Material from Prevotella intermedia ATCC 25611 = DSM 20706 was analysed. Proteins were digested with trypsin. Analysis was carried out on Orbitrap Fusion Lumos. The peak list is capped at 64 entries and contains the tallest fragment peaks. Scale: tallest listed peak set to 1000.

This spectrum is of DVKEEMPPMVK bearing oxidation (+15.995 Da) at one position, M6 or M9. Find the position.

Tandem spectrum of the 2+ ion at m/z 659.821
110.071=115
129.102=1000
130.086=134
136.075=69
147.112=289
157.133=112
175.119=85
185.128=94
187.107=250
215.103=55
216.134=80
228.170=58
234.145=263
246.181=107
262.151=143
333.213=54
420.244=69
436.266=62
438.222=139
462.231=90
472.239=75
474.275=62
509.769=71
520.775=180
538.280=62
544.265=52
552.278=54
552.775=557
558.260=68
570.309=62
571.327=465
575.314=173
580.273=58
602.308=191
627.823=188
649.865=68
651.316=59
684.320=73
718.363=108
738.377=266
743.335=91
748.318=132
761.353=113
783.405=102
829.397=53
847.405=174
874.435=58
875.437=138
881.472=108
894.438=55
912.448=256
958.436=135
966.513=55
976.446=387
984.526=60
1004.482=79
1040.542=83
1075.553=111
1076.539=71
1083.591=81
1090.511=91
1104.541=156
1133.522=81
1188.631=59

The residue carrying it is M6: DVKEEM[Oxidation]PPMVK. Ion(s) y(4) at 474.275, y(5) at 571.327 and b(6) at 748.318: match for M6, no match for M9.

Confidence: 0.99
Assigned peaks:
147.112: y(1)
246.181: y(2)
474.275: y(4)
571.327: y(5)
718.363: y(6)
847.405: y(7)
976.446: y(8)
1104.541: y(9)
552.775: y(9)^2+
602.308: y(10)^2+
215.103: b(2)
472.239: b(4)
748.318: b(6)
129.102: y(1)-H2O
130.086: y(1)-NH3
228.170: y(2)-H2O
783.405: y(7)-CH4SO
829.397: y(7)-H2O
912.448: y(8)-CH4SO
958.436: y(8)-H2O
1040.542: y(9)-CH4SO
520.775: y(9)-CH4SO^2+
544.265: y(9)-NH3^2+
570.309: y(10)-CH4SO^2+
684.320: b(6)-CH4SO
187.107: a(2)
627.823: p-CH4SO^2+
Likely also present: KLGHSNIFSVSK, 2+, precursor 658.87. Ions: y(2) 234.145, y(3) 333.213, y(4) 420.244, b(4) 436.266, y(8) 881.472, b(9) 984.526, y(10) 1075.553, b(10) 1083.591, y(11) 1188.631